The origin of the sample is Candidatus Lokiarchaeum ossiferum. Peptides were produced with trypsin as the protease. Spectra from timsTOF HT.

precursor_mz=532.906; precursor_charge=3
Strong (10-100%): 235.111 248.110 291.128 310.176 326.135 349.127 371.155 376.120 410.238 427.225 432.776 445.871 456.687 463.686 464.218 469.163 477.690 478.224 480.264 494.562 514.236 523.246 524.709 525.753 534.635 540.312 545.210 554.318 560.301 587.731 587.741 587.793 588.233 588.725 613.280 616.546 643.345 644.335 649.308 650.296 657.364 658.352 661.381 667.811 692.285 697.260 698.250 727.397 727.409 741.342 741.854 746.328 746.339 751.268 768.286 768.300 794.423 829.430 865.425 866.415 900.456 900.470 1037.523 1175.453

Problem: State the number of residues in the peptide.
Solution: 12 amino acid residues.

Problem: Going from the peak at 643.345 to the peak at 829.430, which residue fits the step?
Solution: The distance between the peaks is 186.085, which fits the residue mass of tryptophan (W), 186.079.

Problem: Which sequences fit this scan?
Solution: DFC(+57.02)HHAWYGLYK
Certainty: 0.99
Other candidates: none found

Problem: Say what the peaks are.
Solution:
- a2, 235.111
- y2, 310.176
- b5(2+), 349.127
- b7(2+), 477.690
- y11(3+), 494.562
- b9(2+), 587.731
- y9(2+), 587.793
- y5, 643.345
- y10(2+), 667.811
- b5, 697.260
- y11(2+), 741.342
- b6, 768.286
- y6, 829.430
- y7, 900.456
- y8, 1037.523